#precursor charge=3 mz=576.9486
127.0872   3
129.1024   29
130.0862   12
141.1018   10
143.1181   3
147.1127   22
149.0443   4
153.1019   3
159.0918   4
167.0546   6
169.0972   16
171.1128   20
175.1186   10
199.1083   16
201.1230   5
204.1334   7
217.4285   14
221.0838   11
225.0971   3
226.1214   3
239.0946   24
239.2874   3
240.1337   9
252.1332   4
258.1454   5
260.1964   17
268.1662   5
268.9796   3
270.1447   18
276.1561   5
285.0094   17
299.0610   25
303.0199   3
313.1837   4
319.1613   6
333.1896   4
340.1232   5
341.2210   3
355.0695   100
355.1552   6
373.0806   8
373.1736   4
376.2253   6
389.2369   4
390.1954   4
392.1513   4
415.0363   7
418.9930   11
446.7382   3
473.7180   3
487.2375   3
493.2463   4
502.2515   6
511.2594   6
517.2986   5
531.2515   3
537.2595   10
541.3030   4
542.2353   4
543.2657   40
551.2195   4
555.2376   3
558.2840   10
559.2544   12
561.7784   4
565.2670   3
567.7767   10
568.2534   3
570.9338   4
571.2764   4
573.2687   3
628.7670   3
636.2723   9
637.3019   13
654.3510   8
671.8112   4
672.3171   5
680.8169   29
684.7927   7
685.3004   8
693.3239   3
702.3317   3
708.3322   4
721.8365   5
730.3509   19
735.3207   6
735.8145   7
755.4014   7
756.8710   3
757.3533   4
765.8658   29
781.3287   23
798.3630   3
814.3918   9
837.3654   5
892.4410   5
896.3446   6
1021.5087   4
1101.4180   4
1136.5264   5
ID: TPAVSHDEHTHQEIK
Confidence: 99%
Other possibilities: -
Mods: none
Theoretical neutral mass: 1727.8227 Da
Share of listed intensity explained: 44%
Cleavages seen: 14 of 14
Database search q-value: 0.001
Source protein: Lipoamide acyltransferase component of branched-chain alpha-keto acid dehydrogenase complex, mitochondrial (Dbt, P53395)
Residues: 153-167
Protein's organism: Mus musculus
Specificity: one end was not made by the enzyme
Order not fixed by the main ion series: none
Matched peaks: {"129.1024": "y1-H2O", "130.0862": "y1-NH3", "147.1127": "y1", "171.1128": "a2", "199.1083": "b2", "240.1337": "AVS-H2O internal", "252.1332": "b3-H2O", "258.1454": "AVS internal", "260.1964": "y2", "268.1662": "PAV internal", "270.1447": "b3", "340.1232": "SHD internal", "389.2369": "y3", "446.7382": "y7++", "487.2375": "y12+++", "502.2515": "y8-H2O++", "511.2594": "y8++", "517.2986": "y4", "543.2657": "y14+++", "570.9338": "p-H2O+++", "571.2764": "p-NH3+++", "637.3019": "y10++", "654.3510": "y5", "671.8112": "y11-H2O++", "672.3171": "y11-H2O++ M+1", "680.8169": "y11++", "708.3322": "b7", "721.8365": "y12-NH3++", "730.3509": "y12++", "735.3207": "b13++", "755.4014": "y6", "756.8710": "y13-H2O++", "757.3533": "y13-NH3++", "765.8658": "y13++", "814.3918": "y14++", "837.3654": "b8", "1021.5087": "y8", "1136.5264": "y9"}

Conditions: In terms of species, the sample is from Mus musculus. Conditions of this sample: strain: C57BL/6; material: jejunum enterocytes. Peptides were generated by digestion with trypsin. The spectra were recorded with HCD fragmentation.